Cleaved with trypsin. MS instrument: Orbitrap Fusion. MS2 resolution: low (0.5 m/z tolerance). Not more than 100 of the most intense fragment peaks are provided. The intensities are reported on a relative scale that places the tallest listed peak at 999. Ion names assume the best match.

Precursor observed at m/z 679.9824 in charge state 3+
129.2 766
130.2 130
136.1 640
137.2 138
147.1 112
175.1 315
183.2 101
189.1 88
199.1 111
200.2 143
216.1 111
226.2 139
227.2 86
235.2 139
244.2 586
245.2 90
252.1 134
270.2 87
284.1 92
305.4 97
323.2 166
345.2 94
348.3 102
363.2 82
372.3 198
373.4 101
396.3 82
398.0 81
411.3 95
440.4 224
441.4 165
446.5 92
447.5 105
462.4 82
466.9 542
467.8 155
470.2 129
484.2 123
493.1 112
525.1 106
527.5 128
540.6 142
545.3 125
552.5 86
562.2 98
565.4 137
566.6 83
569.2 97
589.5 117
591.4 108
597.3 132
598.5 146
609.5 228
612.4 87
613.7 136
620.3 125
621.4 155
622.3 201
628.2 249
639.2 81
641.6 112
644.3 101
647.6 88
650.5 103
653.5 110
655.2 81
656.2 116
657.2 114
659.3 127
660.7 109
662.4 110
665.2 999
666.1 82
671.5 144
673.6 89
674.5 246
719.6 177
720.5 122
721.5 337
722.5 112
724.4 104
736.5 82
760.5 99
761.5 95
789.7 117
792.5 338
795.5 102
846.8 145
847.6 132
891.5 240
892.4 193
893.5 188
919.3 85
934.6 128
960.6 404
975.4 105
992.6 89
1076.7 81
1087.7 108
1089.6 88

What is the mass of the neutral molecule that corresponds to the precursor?
A neutral mass of 2036.925 Da follows from (m/z − 1.00728) × 3.

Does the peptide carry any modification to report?
No.

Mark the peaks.
175.1: y1
363.2: y3
462.4: y4
591.4: y5
466.9: y8++
621.4: y11++
665.2: y12++
721.5: y13++
597.3: b5
724.4: b13++
189.1: a2

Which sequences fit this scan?
DTENHISHGDGRQEVTSR
Chance of being right: 0.99
Competing matches: none close

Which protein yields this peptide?
MAP/microtubule affinity-regulating kinase 3 (Mark3, Q8VHF0), residues 14 to 31.

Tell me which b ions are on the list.
b5 and b13.

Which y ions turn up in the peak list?
y1, y3, y4, y5, y8, y11, y12 and y13.

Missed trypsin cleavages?
Uncut after R12; total 1.